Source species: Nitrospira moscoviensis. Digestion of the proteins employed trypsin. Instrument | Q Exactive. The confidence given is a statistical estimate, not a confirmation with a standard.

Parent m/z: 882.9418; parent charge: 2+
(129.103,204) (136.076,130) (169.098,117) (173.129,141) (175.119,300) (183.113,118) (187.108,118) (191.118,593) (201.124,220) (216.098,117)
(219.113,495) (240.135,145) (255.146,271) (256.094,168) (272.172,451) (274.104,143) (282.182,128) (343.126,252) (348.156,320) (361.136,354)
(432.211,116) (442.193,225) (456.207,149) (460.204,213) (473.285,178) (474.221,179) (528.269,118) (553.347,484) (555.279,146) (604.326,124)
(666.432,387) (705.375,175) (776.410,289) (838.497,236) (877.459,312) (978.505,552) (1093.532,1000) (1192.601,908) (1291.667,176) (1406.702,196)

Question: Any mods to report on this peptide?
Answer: No, none.

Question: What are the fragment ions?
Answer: 173.13: a2, 175.12: y1, 183.11: b2-18, 201.12: b2, 240.14: b3-18, 256.09: GTD-18 internal, 274.10: GTD internal, 361.14: SGTD internal, 456.21: b5-18, 473.29: y4, 474.22: b5, 555.28: b6-18, 604.33: y5, 705.38: y6, 776.41: y7, 877.46: y8, 978.51: y9, 1093.53: y10, 1192.60: y11, 1291.67: y12, 1406.70: y13

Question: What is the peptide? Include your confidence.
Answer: LSGTDVVDTTATMALNR [firm, 99%]

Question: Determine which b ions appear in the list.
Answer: b2 and b5.

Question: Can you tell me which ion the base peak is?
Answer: The identity of the m/z 1093.532 peak is y10: the last 10 residues (DTTATMALNR), charge 1+.

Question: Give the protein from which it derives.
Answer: Large ribosomal subunit protein bL35 (rpmI, A0A0K2G751), residues 43 to 59.